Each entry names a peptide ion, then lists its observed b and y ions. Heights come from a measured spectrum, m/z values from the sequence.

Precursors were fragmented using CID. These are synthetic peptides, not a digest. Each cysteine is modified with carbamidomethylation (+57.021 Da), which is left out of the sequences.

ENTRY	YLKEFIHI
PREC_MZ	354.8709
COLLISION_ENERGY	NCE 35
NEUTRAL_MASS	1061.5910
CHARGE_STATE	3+
Peak m/z        Relative [%]    label
-----------------------------------------------
132.102         4               y1
265.160         4               y4^2+
267.650         7               b4^2+
269.161         4               y2
277.155         24              b2
341.184         9               b5^2+
382.245         14              y3
393.729         59              y6^2+
450.271         100             y7^2+
466.255         27              b7^2+
529.313         5               y4
534.292         1               b4
658.356         6               y5

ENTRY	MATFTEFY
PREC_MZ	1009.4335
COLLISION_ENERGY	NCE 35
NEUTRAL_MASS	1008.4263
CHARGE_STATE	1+
Peak m/z        Relative [%]    label
-----------------------------------------------
329.150         5               y2
451.201         2               b4
458.192         2               y3
552.249         16              b5
559.240         9               y4
681.291         49              b6
706.308         9               y5
807.356         16              y6
828.360         100             b7

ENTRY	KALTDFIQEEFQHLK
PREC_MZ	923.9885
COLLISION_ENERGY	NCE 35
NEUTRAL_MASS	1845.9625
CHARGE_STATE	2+
Peak m/z        Relative [%]    label
-----------------------------------------------
313.223         3               b3
395.229         1               b7^2+
397.256         15              y3
414.271         6               b4
459.258         2               b8^2+
465.738         1               y7^2+
523.779         2               b9^2+
525.314         6               y4
529.298         20              b5
586.309         2               y9^2+
588.301         7               b10^2+
659.843         6               y10^2+
661.835         5               b11^2+
672.383         27              y5
676.366         11              b6
717.357         3               y11^2+
725.864         2               b12^2+
767.880         5               y12^2+
789.451         55              b7
794.394         62              b13^2+
801.425         31              y6
824.422         29              y13^2+
850.936         100             b14^2+
859.941         53              y14^2+
917.509         3               b8
930.468         12              y7
1046.552        15              b9
1058.526        41              y8
1171.611        41              y9
1175.594        22              b10
1318.679        62              y10
1322.663        11              b11
1433.706        32              y11
1450.721        35              b12
1534.754        21              y12
1587.780        9               b13
1647.838        5               y13
1700.864        2               b14
1718.875        4               y14

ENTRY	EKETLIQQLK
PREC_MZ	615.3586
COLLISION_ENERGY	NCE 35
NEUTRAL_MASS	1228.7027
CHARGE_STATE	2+
Peak m/z        Relative [%]    label
-----------------------------------------------
258.145         8               b2
260.197         7               y2
371.745         10              y6^2+
387.187         21              b3
388.255         18              y3
488.235         4               b4
516.314         55              y4
542.306         4               b9^2+
550.837         29              y9^2+
601.319         9               b5
629.398         78              y5
714.403         12              b6
742.482         35              y6
842.462         6               b7
843.530         76              y7
970.520         5               b8
972.572         100             y8
1083.604        13              b9

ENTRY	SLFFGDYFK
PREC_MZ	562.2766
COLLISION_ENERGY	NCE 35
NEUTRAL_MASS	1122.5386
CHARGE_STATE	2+
Peak m/z        Relative [%]    label
-----------------------------------------------
201.123         19              b2
294.181         2               y2
348.192         19              b3
457.245         2               y3
462.219         48              y7^2+
495.260         10              b4
552.282         2               b5
572.271         2               y4
629.293         31              y5
667.309         2               b6
776.361         50              y6
830.372         1               b7
923.430         100             y7
977.440         3               b8

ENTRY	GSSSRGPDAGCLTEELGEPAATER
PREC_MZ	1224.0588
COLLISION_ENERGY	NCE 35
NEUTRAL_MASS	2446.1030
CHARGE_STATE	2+
Peak m/z        Relative [%]    label
-----------------------------------------------
475.226         6               b5
476.246         2               y4
532.247         2               b6
629.300         1               b7
644.336         35              y6
744.327         100             b8
773.379         2               y7
815.364         3               b9
830.400         6               y8
872.386         2               b10
943.484         17              y9
1032.416        4               b11
1072.527        14              y10
1108.516        3               y21^2+
1145.500        3               b12
1152.032        6               y22^2+
1195.548        1               y23^2+
1201.570        10              y11
1302.617        4               y12
1375.591        9               b14
1415.701        3               y13
1504.633        10              b15
1575.732        3               y14
1617.717        3               b16
1632.753        5               y15
1674.739        2               b17
1703.791        83              y16
1803.781        22              b18
1915.870        2               y18
1972.892        7               y19

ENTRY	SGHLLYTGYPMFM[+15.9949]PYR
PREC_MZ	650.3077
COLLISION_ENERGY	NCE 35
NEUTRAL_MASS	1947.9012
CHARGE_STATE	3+
Peak m/z        Relative [%]    label
-----------------------------------------------
365.173         4               y5^2+
415.214         2               b8^2+
435.235         14              y3
479.220         100             y7^2+
496.745         31              b9^2+
545.272         10              b10^2+
560.751         5               y8^2+
582.270         8               y4
589.262         3               y9^2+
610.792         12              b11^2+
639.786         2               y10^2+
671.351         4               b6
684.326         6               b12^2+
721.318         1               y11^2+
729.339         12              y5
757.844         18              b13^2+
772.399         1               b7
829.420         9               b8
860.379         5               y6
887.902         3               b15^2+
957.432         39              y7
992.484         59              b9
1220.577        1               b11

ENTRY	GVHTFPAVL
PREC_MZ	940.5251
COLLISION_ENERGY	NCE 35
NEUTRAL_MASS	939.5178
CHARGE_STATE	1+
Peak m/z        Relative [%]    label
-----------------------------------------------
294.156         3               b3
395.204         10              b4
399.260         4               y4
542.272         49              b5
546.329         9               y5
639.325         2               b6
647.376         3               y6
710.362         11              b7
784.435         14              y7
809.430         100             b8

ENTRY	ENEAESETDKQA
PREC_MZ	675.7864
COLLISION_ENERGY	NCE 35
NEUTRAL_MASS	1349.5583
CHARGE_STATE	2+
Peak m/z        Relative [%]    label
-----------------------------------------------
218.114         5               y2
244.093         5               b2
346.208         5               y3
373.135         4               b3
389.682         2               y7^2+
444.173         5               b4
454.204         2               y8^2+
461.235         6               y4
554.244         9               y10^2+
562.283         39              y5
567.233         16              b10^2+
573.215         23              b5
611.265         11              y11^2+
631.263         100             b11^2+
660.247         12              b6
691.326         8               y6
778.358         33              y7
789.290         22              b7
890.337         15              b8
907.400         13              y8
978.437         17              y9
1005.364        9               b9
1107.480        12              y10
1133.459        15              b10